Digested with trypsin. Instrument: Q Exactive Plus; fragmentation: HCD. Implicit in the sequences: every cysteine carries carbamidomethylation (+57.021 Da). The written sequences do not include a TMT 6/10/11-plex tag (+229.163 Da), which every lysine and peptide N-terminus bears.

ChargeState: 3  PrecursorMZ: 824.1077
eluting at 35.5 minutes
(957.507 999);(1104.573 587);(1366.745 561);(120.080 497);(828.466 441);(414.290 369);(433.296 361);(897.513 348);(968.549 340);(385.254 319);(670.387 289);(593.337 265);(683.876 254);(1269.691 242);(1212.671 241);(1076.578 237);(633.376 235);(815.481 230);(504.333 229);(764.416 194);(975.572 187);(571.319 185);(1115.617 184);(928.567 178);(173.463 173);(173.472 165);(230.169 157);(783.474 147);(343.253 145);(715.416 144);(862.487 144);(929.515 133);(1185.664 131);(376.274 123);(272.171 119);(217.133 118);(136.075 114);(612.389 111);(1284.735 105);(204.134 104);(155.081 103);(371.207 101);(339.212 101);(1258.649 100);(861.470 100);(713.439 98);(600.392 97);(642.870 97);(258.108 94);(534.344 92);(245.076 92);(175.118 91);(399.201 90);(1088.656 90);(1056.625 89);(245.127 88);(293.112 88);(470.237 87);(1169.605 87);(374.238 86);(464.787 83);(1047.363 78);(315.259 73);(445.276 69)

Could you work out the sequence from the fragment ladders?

The precursor sits at m/z 824.1077 with charge 3+, so the neutral mass is 2469.301 Da.

y series, read from the C-terminus, starting from water plus a proton (19.018):
y1 175.118: +156.100 = R
y2 272.171: +97.053 = P
y3 385.254: +113.083 = L/I
y(n) 571.319: +186.065 = a gap, perhaps W, or A + D, or E + G
y(n) 670.387: +99.068 = V
y(n) 783.474: +113.087 = L/I
y(n) 897.513: +114.039 = N
y(n) 968.549: +71.036 = A
y(n) 1115.617: +147.068 = F
y(n) 1212.671: +97.054 = P
y(n) 1269.691: +57.020 = G
y(n) 1366.745: +97.054 = P
Remainder from the last y ion to MH+: 1103.56 = an unassigned stretch

b ions: N-terminus first, starting mass one proton (1.007):
b1 343.253: +342.246 = L/I with the terminal +229.16
b2 414.290: +71.037 = A
b4 612.389: +198.099 = a gap, perhaps P + T
b5 713.439: +101.050 = T
b6 828.466: +115.027 = D
b7 957.507: +129.041 = E
b8 1104.573: +147.066 = F
b10 1258.649: +154.076 = a gap, perhaps G + P

The steps fix LA[gap 198.099]TDEFPGPFANLV[gap 186.065]LPR, where a mass stands for residues that they leave open. L is written for L/I.

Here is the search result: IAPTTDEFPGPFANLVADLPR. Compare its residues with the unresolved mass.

198.099 = PT (calculated 198.100)
186.065 = AD (calculated 186.064)
The whole peptide comes to 2469.311 Da, against 2469.301 measured.

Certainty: near certain
Interpreted peaks: 957.507: b7; 1104.573: b8; 1366.745: y13; 120.080: imm(F); 828.466: b6; 414.290: b2; 897.513: y8; 968.549: y9; 385.254: y3; 670.387: y6; 683.876: y13++; 1269.691: y12; 1212.671: y11; 1076.578: a8; 571.319: y5; 1115.617: y10; 230.169: tag ion; 783.474: y7; 343.253: b1; 929.515: a7; 272.171: y2; 217.133: int. FP-CO; 612.389: b4; 155.081: int. PG; 1258.649: b10; 713.439: b5; 245.076: int. DE; 175.118: y1; 399.201: int. FPGP; 245.127: int. FP; 470.237: int. PGPFA; 315.259: a1